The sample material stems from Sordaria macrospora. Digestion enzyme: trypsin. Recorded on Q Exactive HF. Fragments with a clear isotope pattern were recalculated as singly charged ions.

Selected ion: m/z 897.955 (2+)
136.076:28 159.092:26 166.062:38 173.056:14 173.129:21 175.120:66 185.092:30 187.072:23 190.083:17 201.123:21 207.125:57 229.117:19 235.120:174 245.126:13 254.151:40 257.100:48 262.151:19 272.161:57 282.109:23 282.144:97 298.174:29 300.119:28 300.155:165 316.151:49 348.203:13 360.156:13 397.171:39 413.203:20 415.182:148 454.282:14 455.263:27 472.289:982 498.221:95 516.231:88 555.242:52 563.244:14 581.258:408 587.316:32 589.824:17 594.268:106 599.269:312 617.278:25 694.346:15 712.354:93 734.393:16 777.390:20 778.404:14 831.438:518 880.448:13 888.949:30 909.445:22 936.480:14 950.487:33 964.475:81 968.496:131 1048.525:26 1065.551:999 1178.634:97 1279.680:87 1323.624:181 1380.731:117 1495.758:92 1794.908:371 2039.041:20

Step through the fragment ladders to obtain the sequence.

Since the precursor at m/z 897.955 has charge 2+, its neutral mass is 1793.895 Da.

Start at 19.018 (water plus a proton) and follow the y series from the C-terminus:
y1 175.120: +156.102 = R
y2 262.151: +87.031 = S
y4 472.289: +210.138 = perhaps L/I + P (order unknown)
y5 587.316: +115.027 = D
y7 831.438: +244.122 = perhaps F + P, or L/I + M (order unknown)
y8 968.496: +137.058 = H
y9 1065.551: +97.055 = P
y10 1178.634: +113.083 = L/I
y11 1279.680: +101.046 = T
y12 1380.731: +101.051 = T
y13 1495.758: +115.027 = D
The last y ion falls 299.14 short of MH+, which corresponds to perhaps L/I + W (order unknown)

b ions read from the N-terminal end; the starting point is a proton (1.007):
b 187.072: +186.065 = perhaps W, or A + D, or E + G (order unknown)
b 300.155: +113.083 = L/I
b 415.182: +115.027 = D
b 516.231: +101.049 = T
b 617.278: +101.047 = T
b 964.475: +347.197 = a gap of unknown composition
b 1323.624: +359.149 = a gap of unknown composition

These singly charged ions give only part of the sequence: (186.065 Da)LDTTLPH(244.122 Da)D(210.138 Da)SR. Each L may be isoleucine.

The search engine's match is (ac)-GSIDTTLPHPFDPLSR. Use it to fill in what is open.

- (ac)-GS: calculated 186.064, observed 186.065
- PF: calculated 244.121, observed 244.122
- PL: calculated 210.137, observed 210.138
The peptide's calculated mass is 1793.895 Da.

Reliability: 0.99
Fragment assignments: [(173.129, "SI-CO internal"), (175.120, "y1"), (187.072, "b2"), (201.123, "SI internal"), (207.125, "PH-CO internal"), (229.117, "ID internal"), (235.120, "PH internal"), (245.126, "y2-NH3"), (262.151, "y2"), (272.161, "a3"), (282.144, "b3-H2O"), (300.155, "b3"), (316.151, "SID internal"), (348.203, "LPH internal"), (360.156, "PFD internal"), (397.171, "b4-H2O"), (413.203, "DPLS internal"), (415.182, "b4"), (454.282, "y4-H2O"), (455.263, "y4-NH3"), (472.289, "y4"), (498.221, "b5-H2O"), (516.231, "b5"), (587.316, "y5"), (589.824, "y10(2+)"), (594.268, "PHPFD internal"), (599.269, "b6-H2O"), (617.278, "b6"), (712.354, "b7-H2O"), (831.438, "y7"), (888.949, "precursor-H2O(2+)"), (936.480, "a9"), (950.487, "y8-H2O"), (964.475, "b9"), (968.496, "y8"), (1048.525, "y9-NH3"), (1065.551, "y9"), (1178.634, "y10"), (1279.680, "y11"), (1323.624, "b12"), (1380.731, "y12"), (1495.758, "y13"), (1794.908, "precursor")]